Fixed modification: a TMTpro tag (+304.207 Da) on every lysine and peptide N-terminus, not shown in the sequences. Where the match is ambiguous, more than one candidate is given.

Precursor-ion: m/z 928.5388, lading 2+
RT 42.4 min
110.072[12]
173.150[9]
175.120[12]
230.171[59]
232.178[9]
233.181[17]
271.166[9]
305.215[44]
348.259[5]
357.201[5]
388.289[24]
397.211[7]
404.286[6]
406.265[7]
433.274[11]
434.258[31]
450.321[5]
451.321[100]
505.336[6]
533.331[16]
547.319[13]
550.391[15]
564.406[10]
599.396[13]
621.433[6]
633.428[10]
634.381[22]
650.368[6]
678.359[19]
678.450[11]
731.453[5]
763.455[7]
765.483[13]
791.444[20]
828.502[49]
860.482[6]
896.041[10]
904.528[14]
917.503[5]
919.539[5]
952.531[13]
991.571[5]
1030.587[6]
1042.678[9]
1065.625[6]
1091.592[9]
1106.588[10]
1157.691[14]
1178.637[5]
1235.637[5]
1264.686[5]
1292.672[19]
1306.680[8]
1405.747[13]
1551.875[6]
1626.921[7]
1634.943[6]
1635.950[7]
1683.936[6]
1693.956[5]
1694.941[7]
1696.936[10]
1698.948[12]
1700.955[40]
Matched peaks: 451.321 -> y1, 550.391 -> y2, 621.433 -> y3, 952.531 -> y6, 1065.625 -> y7, 433.274 -> b1, 547.319 -> b2, 678.359 -> b3, 791.444 -> b4, 904.528 -> b5, 991.571 -> b6, 1106.588 -> b7, 1235.637 -> b8, 1306.680 -> b9, 1405.747 -> b10, 650.368 -> a3, 305.215 -> intact tag
Proposed sequence: QNMILSDEAVK [high]
PTMs: only the fixed ones
Chemical formula: C68[13C]14H140N16[15N]4O25S
Calculated monoisotopic mass: 1855.0370 Da
Precursor error: +14.0 ppm
Explained intensity: 35%
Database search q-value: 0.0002
Organism: Mus musculus
Neutral mass: 1855.063 Da
Stretches of unproven order: none

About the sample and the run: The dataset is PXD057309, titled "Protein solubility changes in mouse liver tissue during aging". The sample was sourced from Mus musculus. Recorded for this sample: run type: fraction series; material: liver; fraction: 40. The peptides come from proteins digested with trypsin. MS/MS on Orbitrap Exploris 480, fragmentation by HCD.